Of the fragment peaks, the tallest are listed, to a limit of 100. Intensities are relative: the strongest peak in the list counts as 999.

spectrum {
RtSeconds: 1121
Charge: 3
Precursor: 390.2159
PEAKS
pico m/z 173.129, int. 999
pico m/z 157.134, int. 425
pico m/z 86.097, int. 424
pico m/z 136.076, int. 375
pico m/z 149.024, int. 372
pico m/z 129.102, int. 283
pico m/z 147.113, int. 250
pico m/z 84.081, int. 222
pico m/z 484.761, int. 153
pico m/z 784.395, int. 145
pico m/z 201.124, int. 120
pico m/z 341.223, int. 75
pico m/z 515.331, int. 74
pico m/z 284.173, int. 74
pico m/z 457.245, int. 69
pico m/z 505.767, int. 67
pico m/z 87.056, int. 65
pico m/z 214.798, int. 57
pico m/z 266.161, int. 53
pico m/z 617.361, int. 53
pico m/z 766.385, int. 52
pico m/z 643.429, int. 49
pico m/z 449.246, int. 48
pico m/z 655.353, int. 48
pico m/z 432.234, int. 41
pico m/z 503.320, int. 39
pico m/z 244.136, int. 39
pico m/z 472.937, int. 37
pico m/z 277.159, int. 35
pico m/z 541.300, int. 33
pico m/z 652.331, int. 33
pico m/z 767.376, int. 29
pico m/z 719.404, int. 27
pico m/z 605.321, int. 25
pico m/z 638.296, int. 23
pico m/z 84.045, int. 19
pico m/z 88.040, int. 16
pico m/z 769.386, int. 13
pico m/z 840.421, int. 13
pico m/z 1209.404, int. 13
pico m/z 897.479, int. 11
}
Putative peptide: SIAIENKEHK
Estimated probability: 99%
Runners-up: none
Mods: none; Monoisotopic mass: 1167.6248 Da; Precursor mass error: +0.9 ppm; Protein match: Zinc finger protein 281 (Znf281, Q99LI5); Taxon: Mus musculus
Peak labels: 84.045 Imm-E-H2O; 84.081 Imm-K-NH3; 86.097 Imm-L/I; 87.056 Imm-N; 129.102 y1-H2O; 147.113 y1; 173.129 a2; 201.124 b2; 266.161 y2-H2O; 284.173 y2; 449.246 y7++; 484.761 y8++; 655.353 y5; 766.385 y6-H2O; 767.376 y6-NH3; 784.395 y6; 897.479 y7

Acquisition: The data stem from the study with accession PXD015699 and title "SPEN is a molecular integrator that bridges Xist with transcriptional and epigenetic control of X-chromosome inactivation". organism=Mus musculus. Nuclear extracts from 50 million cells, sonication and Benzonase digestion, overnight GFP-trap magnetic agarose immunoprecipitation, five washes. Experimental condition: material: nuclear extract; extract: GFP-trap immunoprecipitate. Proteins were digested with trypsin. MS2 spectra: HCD, acquired on Q Exactive HF-X.